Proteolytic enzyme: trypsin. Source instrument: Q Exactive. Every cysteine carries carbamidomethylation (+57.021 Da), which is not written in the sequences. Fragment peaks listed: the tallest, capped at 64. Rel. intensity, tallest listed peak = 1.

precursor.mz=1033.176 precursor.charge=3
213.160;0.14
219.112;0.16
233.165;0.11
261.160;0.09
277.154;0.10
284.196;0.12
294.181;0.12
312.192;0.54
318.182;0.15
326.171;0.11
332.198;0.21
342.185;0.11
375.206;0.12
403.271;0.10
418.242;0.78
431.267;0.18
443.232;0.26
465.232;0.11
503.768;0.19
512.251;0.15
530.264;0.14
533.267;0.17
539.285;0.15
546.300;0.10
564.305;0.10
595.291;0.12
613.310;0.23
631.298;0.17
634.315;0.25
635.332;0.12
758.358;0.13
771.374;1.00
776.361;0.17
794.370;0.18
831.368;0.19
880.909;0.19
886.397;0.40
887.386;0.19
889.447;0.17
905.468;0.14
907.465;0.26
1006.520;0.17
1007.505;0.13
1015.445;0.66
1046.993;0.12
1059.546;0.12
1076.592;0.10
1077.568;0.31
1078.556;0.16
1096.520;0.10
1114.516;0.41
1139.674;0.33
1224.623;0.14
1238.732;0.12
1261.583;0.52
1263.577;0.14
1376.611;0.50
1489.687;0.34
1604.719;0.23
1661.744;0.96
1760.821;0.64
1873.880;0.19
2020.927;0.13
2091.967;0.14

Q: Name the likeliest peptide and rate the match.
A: TPIMSTYLVAFIVGDLDFVEDHTDSGVR
Probability correct: 95%

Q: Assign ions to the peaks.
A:
771.37	y(7)
1661.74	y(15)
418.24	y(4)
1015.45	y(9)
1760.82	y(16)
312.19	b(3)
1261.58	y(11)
1376.61	y(12)
1114.52	y(10)
886.40	y(8)
1489.69	y(13)
1077.57	b(10)
907.47	b(8)
443.23	b(4)
634.32	y(6)
1604.72	y(14)
613.31	b(6)-18
332.20	int. AFI
831.37	y(15)^2+
1873.88	y(17)
880.91	y(16)^2+
431.27	int. LVAF
794.37	b(7)
1006.52	b(9)
889.45	b(8)-18
533.27	y(5)
631.30	y(11)^2+
776.36	b(7)-18
219.11	int. AF
512.25	b(5)-18
318.18	int. VAF
1224.62	b(11)
530.26	b(5)
2091.97	y(19)
213.16	int. LV
2020.93	y(18)
294.18	b(3)-18
1059.55	b(10)-18
284.20	a(3)
465.23	int. STYL
233.17	int. FI-28
342.19	int. PIM
1096.52	y(10)-18
277.15	int. YL
261.16	int. FI

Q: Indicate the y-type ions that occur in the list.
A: y4, y5, y6, y7, y8, y9, y10, y11, y12, y13, y14, y15, y16, y17, y18 and y19.

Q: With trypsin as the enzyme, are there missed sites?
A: Zero.

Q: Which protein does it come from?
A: Uncharacterized protein (M513_10445, A0A085LUL5), residues 193 to 220; it is shared, with other genes numbering 1.